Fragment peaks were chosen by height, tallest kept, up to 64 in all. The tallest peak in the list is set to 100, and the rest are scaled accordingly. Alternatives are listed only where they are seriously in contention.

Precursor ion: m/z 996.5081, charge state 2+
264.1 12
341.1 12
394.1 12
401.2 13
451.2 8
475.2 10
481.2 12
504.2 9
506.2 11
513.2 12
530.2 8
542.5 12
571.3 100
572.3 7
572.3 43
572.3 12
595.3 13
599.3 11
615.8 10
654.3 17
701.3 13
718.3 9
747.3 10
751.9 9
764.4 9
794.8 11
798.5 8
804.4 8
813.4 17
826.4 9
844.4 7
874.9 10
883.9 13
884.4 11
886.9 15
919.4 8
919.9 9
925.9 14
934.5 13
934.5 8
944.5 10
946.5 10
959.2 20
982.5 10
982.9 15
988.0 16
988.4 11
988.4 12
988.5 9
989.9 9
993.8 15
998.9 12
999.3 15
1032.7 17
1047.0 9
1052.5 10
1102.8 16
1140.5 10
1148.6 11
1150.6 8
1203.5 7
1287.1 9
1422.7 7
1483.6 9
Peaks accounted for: 571.3 (y5); 934.5 (y8 +SYI); 1148.6 (y10 +VD); 341.1 (b3 +ILN); 844.4 (b7); 826.4 (b7-H2O or y14^2); 572.3 (y5 iso1)
Peptide: ILNLM[Oxidation]DQVDSYIPTPTR (prob. 0.90)
Calculated monoisotopic mass: 1991.0034 Da; Explained intensity: 19%; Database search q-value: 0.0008; Measured neutral mass: 1991.002 Da

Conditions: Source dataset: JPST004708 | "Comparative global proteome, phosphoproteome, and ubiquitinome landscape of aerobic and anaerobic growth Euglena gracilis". Source organism: Euglena gracilis. Conditions of this sample: strain: NIES-48; material: cells; treatment: aerobic; medium: nitrogen-free modified Cramer-Myers medium pH 3.5; extract: K-epsilon-GG ubiquitin remnant peptide enrichment; method: timsTOF HT, 60 min gradient, DDA. Digest: trypsin. MS2 resolution: low (0.5 m/z tolerance).